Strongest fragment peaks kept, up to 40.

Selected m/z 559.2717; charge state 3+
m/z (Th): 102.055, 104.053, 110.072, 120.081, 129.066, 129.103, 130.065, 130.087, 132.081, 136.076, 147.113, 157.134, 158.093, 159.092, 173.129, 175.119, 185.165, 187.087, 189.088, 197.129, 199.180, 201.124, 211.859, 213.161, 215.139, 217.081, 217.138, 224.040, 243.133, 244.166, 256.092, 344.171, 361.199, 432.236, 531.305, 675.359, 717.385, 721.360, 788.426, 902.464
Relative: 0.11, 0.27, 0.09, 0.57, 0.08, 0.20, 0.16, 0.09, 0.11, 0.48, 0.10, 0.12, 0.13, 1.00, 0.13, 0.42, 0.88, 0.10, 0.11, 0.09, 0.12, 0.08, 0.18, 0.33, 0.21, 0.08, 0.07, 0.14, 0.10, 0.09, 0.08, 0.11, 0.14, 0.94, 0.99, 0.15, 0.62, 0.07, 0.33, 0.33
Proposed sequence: IVSDGNGMNAWVAWR 99%
Molecular formula: C74H110N22O21S | Calculated mass: 1674.7937 Da | Error: -0.2 ppm | Share of listed intensity explained: 62% | Backbone bonds with an ion: 8 of 14 | Species: Gallus gallus | Precursor neutral mass: 1674.793 Da | Residues the ladder does not order: I1-V2, S3-M8
Fragment annotation: {"y1 +R": 175.119, "y2 +W": 361.199, "y3 +A": 432.236, "y4 +V": 531.305, "y5 +W": 717.385, "y6 +A": 788.426, "y7 +N": 902.464, "b2 +IV": 213.161, "y1-NH3": 158.093, "y2-NH3": 344.171, "a2": 185.165, "immonium M": 104.053, "immonium W": 159.092}

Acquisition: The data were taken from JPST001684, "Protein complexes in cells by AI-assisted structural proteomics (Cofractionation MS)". The origin of the sample is Bacillus subtilis subsp. subtilis str. 168. Experimental condition: strain: 168. Proteins were digested with trypsin. Note that the instrument was Q Exactive.